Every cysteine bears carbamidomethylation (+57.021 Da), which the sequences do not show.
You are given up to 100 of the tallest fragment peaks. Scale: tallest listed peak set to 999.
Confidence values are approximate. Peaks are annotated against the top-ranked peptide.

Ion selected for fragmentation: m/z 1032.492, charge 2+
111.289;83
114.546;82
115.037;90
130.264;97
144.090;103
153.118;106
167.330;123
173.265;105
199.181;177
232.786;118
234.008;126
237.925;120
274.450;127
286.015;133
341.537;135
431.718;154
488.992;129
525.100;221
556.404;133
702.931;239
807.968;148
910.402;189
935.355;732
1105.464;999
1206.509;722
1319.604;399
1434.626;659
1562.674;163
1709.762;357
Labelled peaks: 199.181 a2, 910.402 y15-18^2, 935.355 y7, 1105.464 y9, 1206.509 y10, 1319.604 y11, 1434.626 y12, 1562.674 y13, 1709.762 y14
First choice: LLQFQDLTGIESMDQCR[Label:13C(6)15N(4)], strong
Chemical formula: C80[13C]6H140N20[15N]4O30S2
Explained intensity: 63%
Backbone bonds with an ion: 7 of 16
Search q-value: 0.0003
Taxon: Homo sapiens
Neutral mass: 2062.969 Da

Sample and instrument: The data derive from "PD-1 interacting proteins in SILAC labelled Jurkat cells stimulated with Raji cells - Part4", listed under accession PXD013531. Sampled organism(s): Homo sapiens. Protease: trypsin. Data acquired on Orbitrap Fusion Lumos. Note that fragments of known charge are reported as if singly charged.